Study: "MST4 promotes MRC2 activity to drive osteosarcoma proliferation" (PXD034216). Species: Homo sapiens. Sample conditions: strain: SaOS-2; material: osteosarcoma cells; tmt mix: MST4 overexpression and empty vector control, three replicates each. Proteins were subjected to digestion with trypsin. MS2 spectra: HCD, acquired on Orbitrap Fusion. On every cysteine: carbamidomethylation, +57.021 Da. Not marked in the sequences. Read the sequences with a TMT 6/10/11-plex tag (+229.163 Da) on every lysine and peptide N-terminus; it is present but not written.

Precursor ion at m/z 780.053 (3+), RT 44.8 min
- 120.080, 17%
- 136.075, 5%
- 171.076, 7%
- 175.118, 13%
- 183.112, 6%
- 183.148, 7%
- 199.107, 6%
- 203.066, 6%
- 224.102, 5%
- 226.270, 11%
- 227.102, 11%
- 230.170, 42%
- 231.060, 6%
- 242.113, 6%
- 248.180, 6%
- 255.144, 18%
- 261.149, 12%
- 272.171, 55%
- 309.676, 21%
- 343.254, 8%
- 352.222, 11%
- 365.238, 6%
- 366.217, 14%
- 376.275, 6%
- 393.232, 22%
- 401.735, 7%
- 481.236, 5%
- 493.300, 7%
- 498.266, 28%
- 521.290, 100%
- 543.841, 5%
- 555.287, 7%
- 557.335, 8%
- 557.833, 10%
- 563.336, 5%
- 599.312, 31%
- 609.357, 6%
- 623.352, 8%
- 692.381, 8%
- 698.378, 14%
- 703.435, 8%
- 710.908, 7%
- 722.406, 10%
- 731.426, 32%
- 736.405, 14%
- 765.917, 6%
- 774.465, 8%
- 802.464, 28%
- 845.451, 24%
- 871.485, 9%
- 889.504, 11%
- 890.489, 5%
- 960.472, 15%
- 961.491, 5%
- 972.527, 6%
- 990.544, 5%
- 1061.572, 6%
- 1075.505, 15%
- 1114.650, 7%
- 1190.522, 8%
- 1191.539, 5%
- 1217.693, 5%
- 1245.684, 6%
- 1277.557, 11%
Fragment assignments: 175.12 y1 | 272.17 y2 | 498.27 y4 | 599.31 y5 | 698.38 y6 | 845.45 y7 | 960.47 y8 | 1075.51 y9 | 1190.52 y10 | 1277.56 y11 | 393.23 b1 | 521.29 b2 | 731.43 b4 | 802.46 b5 | 889.50 b6 | 990.54 b7 | 1061.57 b8 | 255.14 y2-NH3 | 481.24 y4-NH3 | 871.49 b6-H2O | 972.53 b7-H2O | 365.24 a1 | 493.30 a2 | 703.44 a4 | 774.47 a5 | 199.11 int(TP) | 203.07 int(SD) | 227.10 int(PE) | 231.06 int(DN(deam)) | 120.08 immonium F | 136.08 immonium Y | 230.17 cleaved tag
Hits:
#1 YQPLASTASDN(deam)DFVTPEPR (prob. 99%)
Mods: deamidation on N11
Elemental formula: C100[13C]4H157N24[15N]O36
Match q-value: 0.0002
Source protein: Condensin complex subunit 1 (NCAPD2, Q15021)
Measured neutral mass: 2337.137 Da
Order taken from the database: P3-L4, P16-E17